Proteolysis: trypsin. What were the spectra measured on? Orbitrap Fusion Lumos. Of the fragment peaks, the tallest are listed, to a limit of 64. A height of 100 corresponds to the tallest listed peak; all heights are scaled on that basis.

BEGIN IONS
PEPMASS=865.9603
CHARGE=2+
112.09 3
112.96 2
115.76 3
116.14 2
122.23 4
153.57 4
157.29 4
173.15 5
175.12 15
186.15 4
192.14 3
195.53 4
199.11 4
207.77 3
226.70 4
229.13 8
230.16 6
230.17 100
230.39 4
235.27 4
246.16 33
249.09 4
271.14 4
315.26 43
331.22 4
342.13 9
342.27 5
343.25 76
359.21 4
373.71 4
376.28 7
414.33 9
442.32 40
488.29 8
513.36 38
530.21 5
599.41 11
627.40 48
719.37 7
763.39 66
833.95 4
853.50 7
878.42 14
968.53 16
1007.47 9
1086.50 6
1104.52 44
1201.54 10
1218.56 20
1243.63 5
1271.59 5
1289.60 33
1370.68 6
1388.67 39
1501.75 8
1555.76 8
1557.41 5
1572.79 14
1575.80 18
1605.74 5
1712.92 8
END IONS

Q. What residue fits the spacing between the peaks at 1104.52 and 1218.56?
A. It works out to 114.04, which fits asparagine (N) (residue mass 114.04).

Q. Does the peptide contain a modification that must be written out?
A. Yes - a TMT 6/10/11-plex tag on the N-terminus.

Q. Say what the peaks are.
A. 175.12 y1 +R, 246.16 y2 +A, 488.29 y4 +LE, 763.39 y7 +TSS, 878.42 y8 +D, 1007.47 y9 +E, 1104.52 y10 +P, 1218.56 y11 +N, 1289.60 y12 +A, 1388.67 y13 +V, 343.25 b1 +(+229.16)-I, 442.32 b2 +V, 513.36 b3 +A, 627.40 b4 +N, 853.50 b6 +PE, 968.53 b7 +D, 1243.63 b10 +TSS, 229.13 y2-NH3, 1086.50 y10-H2O, 1201.54 y11-NH3, 1271.59 y12-H2O, 315.26 a1, 414.33 a2, 599.41 a4, 342.13 int. PED, 530.21 int. PEDTS, 112.09 Imm-R-NH3, 230.17 intact tag

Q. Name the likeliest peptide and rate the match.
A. (+229.16)-IVANPEDTSSLEAR 99%

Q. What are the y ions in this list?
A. y1, y2, y4, y7, y8, y9, y10, y11, y12 and y13.